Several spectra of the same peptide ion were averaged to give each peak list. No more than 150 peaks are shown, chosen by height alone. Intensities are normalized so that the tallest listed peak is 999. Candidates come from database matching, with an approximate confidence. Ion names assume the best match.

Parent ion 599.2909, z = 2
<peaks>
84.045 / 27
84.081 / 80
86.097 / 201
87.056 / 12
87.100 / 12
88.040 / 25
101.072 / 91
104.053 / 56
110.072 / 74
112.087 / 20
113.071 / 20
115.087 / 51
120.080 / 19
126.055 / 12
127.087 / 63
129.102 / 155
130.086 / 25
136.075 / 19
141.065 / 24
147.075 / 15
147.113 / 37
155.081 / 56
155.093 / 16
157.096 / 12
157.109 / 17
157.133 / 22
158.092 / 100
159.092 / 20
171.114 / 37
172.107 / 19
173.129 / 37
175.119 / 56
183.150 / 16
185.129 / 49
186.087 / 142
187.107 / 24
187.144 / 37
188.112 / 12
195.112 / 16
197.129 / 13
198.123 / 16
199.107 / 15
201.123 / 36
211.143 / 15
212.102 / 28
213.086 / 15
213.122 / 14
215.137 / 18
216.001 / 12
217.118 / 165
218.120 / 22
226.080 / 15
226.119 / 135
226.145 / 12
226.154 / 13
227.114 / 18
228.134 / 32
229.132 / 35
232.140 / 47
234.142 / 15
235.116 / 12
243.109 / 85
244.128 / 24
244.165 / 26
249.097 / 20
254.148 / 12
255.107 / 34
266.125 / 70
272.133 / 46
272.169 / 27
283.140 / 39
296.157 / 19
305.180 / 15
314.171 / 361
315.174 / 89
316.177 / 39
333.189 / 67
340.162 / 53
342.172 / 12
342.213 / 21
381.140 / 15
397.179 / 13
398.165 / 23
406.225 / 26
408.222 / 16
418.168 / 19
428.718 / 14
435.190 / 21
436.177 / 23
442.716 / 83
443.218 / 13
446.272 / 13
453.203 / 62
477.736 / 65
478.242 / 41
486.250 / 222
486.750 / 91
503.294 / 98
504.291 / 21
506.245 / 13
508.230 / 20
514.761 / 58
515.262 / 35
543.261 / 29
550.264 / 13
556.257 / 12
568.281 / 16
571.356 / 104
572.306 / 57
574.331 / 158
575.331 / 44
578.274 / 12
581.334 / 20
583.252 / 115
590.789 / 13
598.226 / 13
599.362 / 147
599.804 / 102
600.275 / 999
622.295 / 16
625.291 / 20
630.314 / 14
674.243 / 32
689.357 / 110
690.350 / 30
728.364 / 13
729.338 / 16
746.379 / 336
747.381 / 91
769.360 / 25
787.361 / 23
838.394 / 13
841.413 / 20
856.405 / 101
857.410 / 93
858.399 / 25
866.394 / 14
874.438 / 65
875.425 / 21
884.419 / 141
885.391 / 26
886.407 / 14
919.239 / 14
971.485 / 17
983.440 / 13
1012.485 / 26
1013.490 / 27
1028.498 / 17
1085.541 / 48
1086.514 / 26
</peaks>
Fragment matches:
y1 +K 147.113
y2 +S 234.142
y3 +A 305.180
y4 +T 406.225
y6 +TD 622.295
y7 +F 769.360
y8 +S 856.405
y8²⁺ 428.718
y10 +GV 1012.485
b2 +NA 186.087
b3 +G 243.109
b4 +V 342.172
y1-H2O 129.102
y1-NH3 130.086
y2-NH3 217.118
y8-H2O 838.394
b3-NH3 226.080
a1 87.056
a2 158.092
precursor-NH3²⁺ 590.789
imm K-NH3 84.081
imm D 88.040
imm F 120.080
y2-NH3 iso1 218.120
y8 iso1 857.410
y8 iso2 858.399
y10 iso1 1013.490
Possible sequences:
1) NAGVSFTDTASK (confidence 90%)
PTMs: none
Molecular formula: C50H80N14O20
Theoretical neutral mass: 1196.5673 Da
Share of listed intensity explained: 17%
Cleavages seen: 9 of 11

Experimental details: This one is from Escherichia coli. The data were collected using HCD fragmentation.